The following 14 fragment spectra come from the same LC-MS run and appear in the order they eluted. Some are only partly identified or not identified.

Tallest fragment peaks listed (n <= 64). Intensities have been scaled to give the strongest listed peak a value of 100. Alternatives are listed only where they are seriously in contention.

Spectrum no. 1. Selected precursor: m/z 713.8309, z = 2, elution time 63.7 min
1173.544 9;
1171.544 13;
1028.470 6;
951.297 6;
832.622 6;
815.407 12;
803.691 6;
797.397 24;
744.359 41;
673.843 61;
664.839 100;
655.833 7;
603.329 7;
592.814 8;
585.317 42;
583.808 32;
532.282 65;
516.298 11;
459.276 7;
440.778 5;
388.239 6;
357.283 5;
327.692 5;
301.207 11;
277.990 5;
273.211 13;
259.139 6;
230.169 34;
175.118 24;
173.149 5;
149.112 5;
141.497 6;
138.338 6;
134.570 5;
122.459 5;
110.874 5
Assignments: [(175.118, "y1"), (532.282, "y4"), (744.359, "y6"), (301.207, "b1"), (388.239, "b2"), (459.276, "b3"), (516.298, "b4"), (259.139, "y2-NH3"), (1028.470, "y10-H3PO4"), (585.317, "b5-H3PO4"), (797.397, "b7-H3PO4"), (273.211, "a1"), (664.839, "prec-H3PO4++"), (230.169, "intact tag")]
Shortlist:
#1 [+229.1629]-ASAGS[+79.9663]PDQQTR	0.99

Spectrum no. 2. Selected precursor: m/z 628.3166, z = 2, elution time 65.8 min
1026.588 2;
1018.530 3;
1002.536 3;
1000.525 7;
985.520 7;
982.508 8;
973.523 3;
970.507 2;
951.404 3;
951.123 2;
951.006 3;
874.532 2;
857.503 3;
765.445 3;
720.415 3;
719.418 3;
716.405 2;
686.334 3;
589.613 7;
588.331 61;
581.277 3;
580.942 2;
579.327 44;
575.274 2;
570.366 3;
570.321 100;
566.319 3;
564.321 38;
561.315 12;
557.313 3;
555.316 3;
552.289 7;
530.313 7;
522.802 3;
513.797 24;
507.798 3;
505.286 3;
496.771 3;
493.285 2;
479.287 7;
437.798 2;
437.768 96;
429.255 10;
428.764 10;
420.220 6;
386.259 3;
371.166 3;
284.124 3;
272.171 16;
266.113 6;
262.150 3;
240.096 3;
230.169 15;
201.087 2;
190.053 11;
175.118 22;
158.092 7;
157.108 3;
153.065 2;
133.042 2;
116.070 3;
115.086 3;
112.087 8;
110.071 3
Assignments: [(175.118, "y1"), (262.150, "y2"), (420.220, "y4"), (874.532, "y6"), (437.768, "y6++"), (201.087, "b2"), (157.108, "y1-H2O"), (158.092, "y1-NH3"), (857.503, "y6-NH3"), (428.764, "y6-H2O++"), (429.255, "y6-NH3++"), (479.287, "y7-H3PO4++"), (522.802, "y8-H3PO4++"), (284.124, "b3-H3PO4"), (579.327, "prec-H3PO4++"), (112.087, "imm. R-NH3"), (230.169, "intact tag")]
Shortlist:
#1 [+42.0106]-AST[+79.9663]PK[+229.1629]GTSR	0.99

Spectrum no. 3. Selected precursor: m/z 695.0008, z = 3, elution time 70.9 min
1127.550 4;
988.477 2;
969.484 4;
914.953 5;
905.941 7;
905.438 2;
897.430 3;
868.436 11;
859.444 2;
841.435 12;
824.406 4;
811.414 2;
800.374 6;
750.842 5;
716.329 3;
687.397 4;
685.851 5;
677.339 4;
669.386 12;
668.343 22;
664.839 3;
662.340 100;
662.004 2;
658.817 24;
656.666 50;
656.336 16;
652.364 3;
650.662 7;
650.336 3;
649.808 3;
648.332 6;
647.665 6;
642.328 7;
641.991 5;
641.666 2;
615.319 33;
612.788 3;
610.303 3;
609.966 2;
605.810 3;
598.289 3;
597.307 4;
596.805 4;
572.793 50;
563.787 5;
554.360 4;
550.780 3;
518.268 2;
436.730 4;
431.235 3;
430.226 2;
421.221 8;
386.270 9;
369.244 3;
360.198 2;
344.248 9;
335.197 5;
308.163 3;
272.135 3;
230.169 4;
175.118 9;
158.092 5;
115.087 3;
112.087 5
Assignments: [(175.118, "y1"), (360.198, "y4"), (431.235, "y5"), (518.268, "y6"), (615.319, "y7"), (308.163, "y7++"), (572.793, "y13++"), (658.817, "y15++"), (716.329, "y16++"), (386.270, "b1"), (158.092, "y1-NH3"), (272.135, "y3-NH3"), (597.307, "y7-H2O"), (598.289, "y7-NH3"), (811.414, "y9-NH3"), (868.436, "y10-NH3"), (969.484, "y11-NH3"), (1127.550, "y13-NH3"), (563.787, "y13-H2O++"), (649.808, "y15-H2O++"), (750.842, "y17-H3PO4++"), (800.374, "y18-H3PO4++"), (554.360, "b3-H3PO4"), (669.386, "b4-H3PO4"), (335.197, "b4-H3PO4++"), (841.435, "b6-H3PO4"), (421.221, "b6-H3PO4++"), (550.780, "b9-H3PO4++"), (685.851, "b12-H3PO4++"), (662.340, "prec-H3PO4+++"), (112.087, "imm. R-NH3"), (230.169, "intact tag")]
Shortlist:
#1 [+229.1629]-RVS[+79.9663]DGDGTTGGRPSAAGGR	0.99

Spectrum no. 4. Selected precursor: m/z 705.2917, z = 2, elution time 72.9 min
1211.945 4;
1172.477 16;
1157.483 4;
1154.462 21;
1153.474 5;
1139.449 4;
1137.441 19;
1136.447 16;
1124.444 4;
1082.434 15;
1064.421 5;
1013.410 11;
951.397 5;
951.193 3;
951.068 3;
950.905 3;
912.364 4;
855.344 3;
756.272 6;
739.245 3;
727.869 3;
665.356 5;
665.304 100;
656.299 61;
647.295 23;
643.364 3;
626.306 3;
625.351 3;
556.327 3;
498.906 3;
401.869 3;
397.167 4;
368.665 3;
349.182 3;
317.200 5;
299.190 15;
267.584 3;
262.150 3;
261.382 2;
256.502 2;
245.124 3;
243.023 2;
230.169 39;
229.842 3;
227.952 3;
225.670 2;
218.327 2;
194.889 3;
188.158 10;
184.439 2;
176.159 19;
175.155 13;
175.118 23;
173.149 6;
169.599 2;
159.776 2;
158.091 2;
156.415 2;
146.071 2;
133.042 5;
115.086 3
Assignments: [(175.118, "y1"), (262.150, "y2"), (349.182, "y3"), (756.272, "y6"), (855.344, "y7"), (912.364, "y8"), (1013.410, "y9"), (397.167, "b1"), (158.091, "y1-NH3"), (245.124, "y2-NH3"), (739.245, "y6-NH3"), (556.327, "b4-H3PO4"), (643.364, "b5-H3PO4"), (656.299, "prec-H3PO4++"), (133.042, "imm. C(cam)"), (230.169, "intact tag")]
Shortlist:
#1 [+229.1629]-S[+79.9663]TGVSC[+57.0215]C[+57.0215]SSR	0.99

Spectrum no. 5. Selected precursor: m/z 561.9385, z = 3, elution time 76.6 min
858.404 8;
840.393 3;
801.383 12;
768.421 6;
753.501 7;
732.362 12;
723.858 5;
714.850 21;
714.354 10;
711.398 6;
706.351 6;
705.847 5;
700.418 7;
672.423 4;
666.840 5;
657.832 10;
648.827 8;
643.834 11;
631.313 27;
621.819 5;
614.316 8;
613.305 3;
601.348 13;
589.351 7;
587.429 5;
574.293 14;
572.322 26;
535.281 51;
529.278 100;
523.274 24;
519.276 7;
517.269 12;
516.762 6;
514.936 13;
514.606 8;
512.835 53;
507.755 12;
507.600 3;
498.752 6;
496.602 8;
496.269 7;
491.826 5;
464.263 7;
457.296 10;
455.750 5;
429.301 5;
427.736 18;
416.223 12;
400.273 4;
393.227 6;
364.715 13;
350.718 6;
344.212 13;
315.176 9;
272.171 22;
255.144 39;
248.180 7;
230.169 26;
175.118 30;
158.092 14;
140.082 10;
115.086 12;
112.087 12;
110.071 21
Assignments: [(175.118, "y1"), (272.171, "y2"), (416.223, "y4"), (517.269, "y5"), (574.293, "y6"), (631.313, "y7"), (732.362, "y8"), (344.212, "b1"), (457.296, "b2"), (572.322, "b3"), (364.715, "b4++"), (393.227, "b5++"), (158.092, "y1-NH3"), (255.144, "y2-NH3"), (613.305, "y7-H2O"), (714.354, "y8-H2O"), (801.383, "y9-H3PO4"), (858.404, "y10-H3PO4"), (507.755, "y11-H3PO4++"), (711.398, "b4-NH3"), (768.421, "b5-NH3"), (427.736, "b6-H3PO4++"), (535.281, "b9-H3PO4++"), (614.316, "b11-H3PO4++"), (657.832, "b12-H3PO4++"), (706.351, "b13-H3PO4++"), (429.301, "a2"), (529.278, "prec-H3PO4+++"), (112.087, "imm. R-NH3"), (230.169, "intact tag")]
Shortlist:
#1 [+229.1629]-NLDRGS[+79.9663]TGGTGSPR	0.95

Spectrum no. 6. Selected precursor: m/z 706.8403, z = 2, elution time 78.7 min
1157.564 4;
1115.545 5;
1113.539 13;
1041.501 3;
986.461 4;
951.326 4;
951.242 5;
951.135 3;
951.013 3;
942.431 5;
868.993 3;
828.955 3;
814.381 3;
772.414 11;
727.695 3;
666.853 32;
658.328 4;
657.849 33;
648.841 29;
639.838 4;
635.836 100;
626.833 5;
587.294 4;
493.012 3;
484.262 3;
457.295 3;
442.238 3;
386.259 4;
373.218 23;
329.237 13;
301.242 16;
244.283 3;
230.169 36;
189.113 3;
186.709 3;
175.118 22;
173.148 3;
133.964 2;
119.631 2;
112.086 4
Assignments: [(175.118, "y1"), (373.218, "y3"), (329.237, "b1"), (386.259, "b2"), (457.295, "b3"), (772.414, "b8"), (442.238, "y4-H3PO4"), (986.461, "y12-H3PO4"), (301.242, "a1"), (657.849, "prec-H3PO4++"), (112.086, "imm. R-NH3"), (230.169, "intact tag")]
Shortlist:
#1 [+229.1629]-VGAGGGGSTS[+79.9663]PTR	0.95

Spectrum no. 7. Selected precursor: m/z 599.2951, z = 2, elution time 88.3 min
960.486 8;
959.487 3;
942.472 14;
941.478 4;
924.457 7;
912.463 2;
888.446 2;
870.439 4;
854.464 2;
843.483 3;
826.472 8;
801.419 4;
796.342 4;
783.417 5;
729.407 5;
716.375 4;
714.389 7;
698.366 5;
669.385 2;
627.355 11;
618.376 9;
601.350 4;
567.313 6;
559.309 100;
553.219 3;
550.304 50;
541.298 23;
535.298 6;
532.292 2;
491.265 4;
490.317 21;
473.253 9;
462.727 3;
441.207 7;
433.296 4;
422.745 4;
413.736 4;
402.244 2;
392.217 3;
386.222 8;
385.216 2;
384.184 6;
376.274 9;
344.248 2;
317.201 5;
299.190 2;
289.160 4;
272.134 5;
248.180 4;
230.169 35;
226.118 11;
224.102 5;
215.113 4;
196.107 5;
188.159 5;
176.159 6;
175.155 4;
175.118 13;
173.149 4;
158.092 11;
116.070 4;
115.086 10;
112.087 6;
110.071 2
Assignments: [(175.118, "y1"), (289.160, "y3"), (402.244, "y4"), (627.355, "y6"), (714.389, "y7"), (317.201, "b1"), (796.342, "b5"), (158.092, "y1-NH3"), (215.113, "y2-NH3"), (272.134, "y3-NH3"), (385.216, "y4-NH3"), (386.222, "b2-H3PO4"), (473.253, "b3-H3PO4"), (553.219, "b3-H2O"), (698.366, "b5-H3PO4"), (550.304, "prec-H3PO4++"), (112.087, "imm. R-NH3"), (230.169, "intact tag")]
Shortlist:
#1 [+229.1629]-SS[+79.9663]SPQLGGR	0.65
#2 [+229.1629]-S[+79.9663]SSPQLGGR	0.30
The fragments leave the site open.

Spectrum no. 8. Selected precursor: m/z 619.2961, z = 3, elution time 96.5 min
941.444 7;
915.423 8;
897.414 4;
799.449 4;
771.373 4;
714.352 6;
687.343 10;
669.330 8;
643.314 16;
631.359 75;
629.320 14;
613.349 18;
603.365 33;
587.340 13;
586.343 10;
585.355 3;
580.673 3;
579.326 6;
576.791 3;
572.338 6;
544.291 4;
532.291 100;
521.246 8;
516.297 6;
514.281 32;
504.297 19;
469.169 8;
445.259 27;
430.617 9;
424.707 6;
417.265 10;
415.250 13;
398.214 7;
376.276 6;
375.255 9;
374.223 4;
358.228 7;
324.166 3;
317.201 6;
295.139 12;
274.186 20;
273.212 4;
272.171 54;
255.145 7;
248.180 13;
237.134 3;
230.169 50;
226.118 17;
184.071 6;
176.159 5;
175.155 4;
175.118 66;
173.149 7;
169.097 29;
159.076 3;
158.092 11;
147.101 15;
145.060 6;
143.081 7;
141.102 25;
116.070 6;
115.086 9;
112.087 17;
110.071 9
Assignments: [(175.118, "y1"), (272.171, "y2"), (317.201, "b1"), (374.223, "b2"), (445.259, "b3"), (532.291, "b4"), (631.359, "b5"), (799.449, "b7"), (158.092, "y1-NH3"), (255.145, "y2-NH3"), (687.343, "y7-H3PO4"), (514.281, "b4-H2O"), (613.349, "b5-H2O"), (417.265, "a3"), (504.297, "a4"), (603.365, "a5"), (141.102, "internal PA-CO"), (145.060, "internal GS"), (159.076, "internal AS"), (169.097, "internal PA"), (226.118, "internal PAG"), (112.087, "imm. R-NH3"), (230.169, "intact tag")]
Shortlist:
#1 [+229.1629]-SGASVPAGSGAGTSTS[+79.9663]PR	0.70
#2 [+229.1629]-SGASVPAGSGAGTS[+79.9663]TSPR	0.10
#3 [+229.1629]-SGASVPAGSGAGT[+79.9663]STSPR	0.05
#4 [+229.1629]-SGASVPAGSGAGTST[+79.9663]SPR	0.05
The fragments leave the site open.

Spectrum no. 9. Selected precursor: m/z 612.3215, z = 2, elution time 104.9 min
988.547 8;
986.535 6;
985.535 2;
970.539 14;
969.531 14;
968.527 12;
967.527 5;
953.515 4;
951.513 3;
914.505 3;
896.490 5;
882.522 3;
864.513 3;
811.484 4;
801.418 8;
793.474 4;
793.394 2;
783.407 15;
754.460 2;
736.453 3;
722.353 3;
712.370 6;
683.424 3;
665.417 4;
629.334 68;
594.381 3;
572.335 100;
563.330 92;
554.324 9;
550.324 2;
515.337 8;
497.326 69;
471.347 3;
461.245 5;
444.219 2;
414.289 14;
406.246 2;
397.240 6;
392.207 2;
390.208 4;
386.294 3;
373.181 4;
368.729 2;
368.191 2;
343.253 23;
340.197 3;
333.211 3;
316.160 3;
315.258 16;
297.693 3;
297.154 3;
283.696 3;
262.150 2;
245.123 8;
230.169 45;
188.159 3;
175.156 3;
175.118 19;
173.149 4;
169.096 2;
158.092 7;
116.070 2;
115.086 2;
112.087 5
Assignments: [(175.118, "y1"), (262.150, "y2"), (390.208, "y4"), (461.245, "y5"), (629.334, "y7"), (343.253, "b1"), (414.289, "b2"), (158.092, "y1-NH3"), (245.123, "y2-NH3"), (316.160, "y3-NH3"), (373.181, "y4-NH3"), (444.219, "y5-NH3"), (712.370, "y8-H3PO4"), (783.407, "y9-H3PO4"), (392.207, "y9-H3PO4++"), (497.326, "b3-H3PO4"), (594.381, "b4-H3PO4"), (665.417, "b5-H3PO4"), (736.453, "b6-H3PO4"), (793.474, "b7-H3PO4"), (864.513, "b8-H3PO4"), (315.258, "a1"), (386.294, "a2"), (563.330, "prec-H3PO4++"), (169.096, "internal PA"), (297.154, "internal PAAG"), (368.191, "internal PAAGA"), (112.087, "imm. R-NH3"), (230.169, "intact tag")]
Shortlist:
#1 [+229.1629]-LAT[+79.9663]PAAGASR	0.99

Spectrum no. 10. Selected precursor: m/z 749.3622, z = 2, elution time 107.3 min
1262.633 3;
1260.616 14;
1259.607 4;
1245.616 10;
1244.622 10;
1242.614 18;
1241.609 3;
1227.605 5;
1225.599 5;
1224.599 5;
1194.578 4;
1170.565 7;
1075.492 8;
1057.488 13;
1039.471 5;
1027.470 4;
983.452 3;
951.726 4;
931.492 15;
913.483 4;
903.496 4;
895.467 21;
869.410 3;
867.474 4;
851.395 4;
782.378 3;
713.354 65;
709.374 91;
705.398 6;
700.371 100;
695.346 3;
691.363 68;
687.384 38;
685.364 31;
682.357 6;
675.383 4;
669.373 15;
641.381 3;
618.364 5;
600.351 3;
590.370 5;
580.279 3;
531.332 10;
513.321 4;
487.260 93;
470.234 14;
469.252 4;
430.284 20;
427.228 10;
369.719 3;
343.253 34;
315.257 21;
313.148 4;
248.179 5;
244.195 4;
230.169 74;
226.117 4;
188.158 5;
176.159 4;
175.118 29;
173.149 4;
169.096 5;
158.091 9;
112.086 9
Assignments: [(175.118, "y1"), (487.260, "y5"), (713.354, "y7"), (343.253, "b1"), (430.284, "b2"), (531.332, "b3"), (618.364, "b4"), (158.091, "y1-NH3"), (469.252, "y5-H2O"), (470.234, "y5-NH3"), (695.346, "y7-H2O"), (782.378, "y8-H3PO4"), (869.410, "y9-H3PO4"), (1057.488, "y11-H3PO4"), (513.321, "b3-H2O"), (600.351, "b4-H2O"), (687.384, "b5-H3PO4"), (913.483, "b7-H3PO4"), (315.257, "a1"), (590.370, "a4"), (700.371, "prec-H3PO4++"), (169.096, "internal PA"), (226.117, "internal PAG"), (313.148, "internal PAGS"), (112.086, "imm. R-NH3"), (230.169, "intact tag")]
Shortlist:
#1 [+229.1629]-LSTSS[+79.9663]PEPAGSR	0.99

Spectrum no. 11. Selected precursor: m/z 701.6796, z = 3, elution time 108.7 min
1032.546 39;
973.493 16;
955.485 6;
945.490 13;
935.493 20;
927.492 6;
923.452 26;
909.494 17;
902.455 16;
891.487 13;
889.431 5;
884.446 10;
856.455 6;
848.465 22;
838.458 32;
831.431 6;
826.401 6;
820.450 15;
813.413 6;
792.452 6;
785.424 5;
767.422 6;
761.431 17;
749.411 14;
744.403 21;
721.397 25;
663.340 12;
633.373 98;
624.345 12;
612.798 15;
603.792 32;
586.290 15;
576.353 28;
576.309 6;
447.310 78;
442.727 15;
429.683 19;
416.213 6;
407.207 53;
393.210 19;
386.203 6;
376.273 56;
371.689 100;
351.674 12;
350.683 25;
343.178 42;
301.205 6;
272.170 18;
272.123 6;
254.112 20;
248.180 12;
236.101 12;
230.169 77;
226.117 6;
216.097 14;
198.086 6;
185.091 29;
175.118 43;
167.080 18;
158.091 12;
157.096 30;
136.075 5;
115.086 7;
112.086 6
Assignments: [(376.273, "y1"), (447.310, "y2"), (576.353, "y3"), (633.373, "y4"), (761.431, "y5"), (848.465, "y6"), (935.493, "y7"), (1032.546, "y8"), (429.683, "b5++"), (744.403, "y5-NH3"), (416.213, "b6-H3PO4++"), (902.455, "b7-H3PO4"), (973.493, "b8-H3PO4"), (254.112, "internal PSS-H2O"), (272.123, "internal PSS"), (230.169, "intact tag")]
Shortlist:
#1 [+42.0106]-SS[+79.9663]M[+15.9949]K[+229.1629]GAAAPSSQGEAK[+229.1629]	0.55
#2 [+42.0106]-S[+79.9663]SM[+15.9949]K[+229.1629]GAAAPSSQGEAK[+229.1629]	0.45
The fragments leave the site open.

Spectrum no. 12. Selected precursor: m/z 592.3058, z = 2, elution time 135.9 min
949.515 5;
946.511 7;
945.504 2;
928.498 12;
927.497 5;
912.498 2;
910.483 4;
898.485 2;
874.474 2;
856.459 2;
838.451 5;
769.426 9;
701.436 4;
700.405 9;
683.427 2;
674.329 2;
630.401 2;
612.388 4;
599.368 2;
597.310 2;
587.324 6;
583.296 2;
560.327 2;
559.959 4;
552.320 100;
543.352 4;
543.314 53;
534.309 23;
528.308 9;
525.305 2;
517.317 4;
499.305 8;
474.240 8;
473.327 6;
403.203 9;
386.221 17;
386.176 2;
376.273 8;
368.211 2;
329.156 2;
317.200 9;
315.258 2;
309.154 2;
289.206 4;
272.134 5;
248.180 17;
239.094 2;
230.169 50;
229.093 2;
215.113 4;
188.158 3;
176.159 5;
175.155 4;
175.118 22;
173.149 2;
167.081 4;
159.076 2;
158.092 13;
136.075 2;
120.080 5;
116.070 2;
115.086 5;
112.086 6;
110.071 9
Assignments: [(175.118, "y1"), (403.203, "y5"), (474.240, "y6"), (587.324, "y7"), (700.405, "y8"), (317.200, "b1"), (158.092, "y1-NH3"), (215.113, "y2-NH3"), (272.134, "y3-NH3"), (329.156, "y4-NH3"), (386.176, "y5-NH3"), (769.426, "y9-H3PO4"), (386.221, "b2-H3PO4"), (499.305, "b3-H3PO4"), (612.388, "b4-H3PO4"), (683.427, "b5-H3PO4"), (289.206, "a1"), (543.314, "prec-H3PO4++"), (583.296, "prec-H2O++"), (229.093, "internal GGGG"), (112.086, "imm. R-NH3"), (230.169, "intact tag")]
Shortlist:
#1 [+229.1629]-SS[+79.9663]LLAGGGGR	0.99

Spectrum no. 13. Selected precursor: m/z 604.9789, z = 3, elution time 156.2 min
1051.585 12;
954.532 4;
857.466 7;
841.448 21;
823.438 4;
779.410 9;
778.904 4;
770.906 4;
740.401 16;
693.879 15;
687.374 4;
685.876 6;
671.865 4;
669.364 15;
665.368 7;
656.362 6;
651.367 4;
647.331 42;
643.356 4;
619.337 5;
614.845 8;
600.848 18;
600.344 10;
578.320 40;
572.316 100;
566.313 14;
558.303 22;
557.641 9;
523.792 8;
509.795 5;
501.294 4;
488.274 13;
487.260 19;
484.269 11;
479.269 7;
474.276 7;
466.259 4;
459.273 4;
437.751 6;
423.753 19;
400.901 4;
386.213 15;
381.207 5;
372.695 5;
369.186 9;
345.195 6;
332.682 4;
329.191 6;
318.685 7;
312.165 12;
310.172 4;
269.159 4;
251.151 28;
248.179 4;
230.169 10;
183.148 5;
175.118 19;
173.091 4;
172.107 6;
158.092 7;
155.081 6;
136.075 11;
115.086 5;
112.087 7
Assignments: [(175.118, "y1"), (329.191, "y3"), (386.213, "y4"), (487.260, "y5"), (600.344, "y6"), (345.195, "b1"), (501.294, "b2"), (251.151, "b2++"), (332.682, "b3++"), (381.207, "b4++"), (437.751, "b5++"), (488.274, "b6++"), (523.792, "b7++"), (158.092, "y1-NH3"), (312.165, "y3-NH3"), (369.186, "y4-NH3"), (669.364, "y7-H3PO4"), (740.401, "y8-H3PO4"), (841.448, "y9-H3PO4"), (954.532, "y10-H3PO4"), (1051.585, "y11-H3PO4"), (685.876, "y13-H3PO4++"), (484.269, "b2-NH3"), (647.331, "b3-NH3"), (372.695, "b4-NH3++"), (857.466, "b5-NH3"), (479.269, "b6-H2O++"), (558.303, "b8-H3PO4++"), (614.845, "b9-H3PO4++"), (665.368, "b10-H3PO4++"), (693.879, "b11-H3PO4++"), (572.316, "prec-H3PO4+++"), (155.081, "internal GP"), (173.091, "internal TA"), (112.087, "imm. R-NH3"), (136.075, "imm. Y"), (230.169, "intact tag")]
Shortlist:
#1 [+229.1629]-DRYPLTAS[+79.9663]LTGPGR	0.99

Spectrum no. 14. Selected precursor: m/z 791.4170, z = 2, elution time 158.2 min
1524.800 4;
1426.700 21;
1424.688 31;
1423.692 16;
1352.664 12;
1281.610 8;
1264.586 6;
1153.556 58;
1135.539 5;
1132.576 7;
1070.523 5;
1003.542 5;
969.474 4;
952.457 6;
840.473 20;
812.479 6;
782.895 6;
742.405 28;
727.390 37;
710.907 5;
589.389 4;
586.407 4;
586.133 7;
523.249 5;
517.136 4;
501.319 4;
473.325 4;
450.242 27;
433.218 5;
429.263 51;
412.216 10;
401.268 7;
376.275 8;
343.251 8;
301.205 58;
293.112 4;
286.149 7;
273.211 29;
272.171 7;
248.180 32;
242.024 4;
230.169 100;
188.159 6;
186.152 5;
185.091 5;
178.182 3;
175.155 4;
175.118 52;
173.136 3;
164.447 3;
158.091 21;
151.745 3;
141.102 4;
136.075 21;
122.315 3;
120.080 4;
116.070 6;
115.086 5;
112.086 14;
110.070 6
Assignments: [(175.118, "y1"), (450.242, "y4"), (969.474, "y8"), (1153.556, "y10"), (1281.610, "y11"), (301.205, "b1"), (429.263, "b2"), (727.390, "b5"), (840.473, "b6"), (1003.542, "b7"), (1132.576, "b8"), (158.091, "y1-NH3"), (286.149, "y3-NH3"), (433.218, "y4-NH3"), (1135.539, "y10-H2O"), (1264.586, "y11-NH3"), (273.211, "a1"), (401.268, "a2"), (812.479, "a6"), (782.895, "prec-NH3++"), (185.091, "internal PS"), (293.112, "internal YE"), (412.216, "internal PSNI"), (112.086, "imm. R-NH3"), (120.080, "imm. F"), (136.075, "imm. Y"), (230.169, "intact tag")]
Shortlist:
#1 [+229.1629]-AQPSNIYEFGAR	0.99

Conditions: Organism(s): Chlamydomonas reinhardtii. Sample details: method: TMT 6-plex, Q Exactive Plus. Digestion enzyme: trypsin. Fragmentation was carried out by HCD.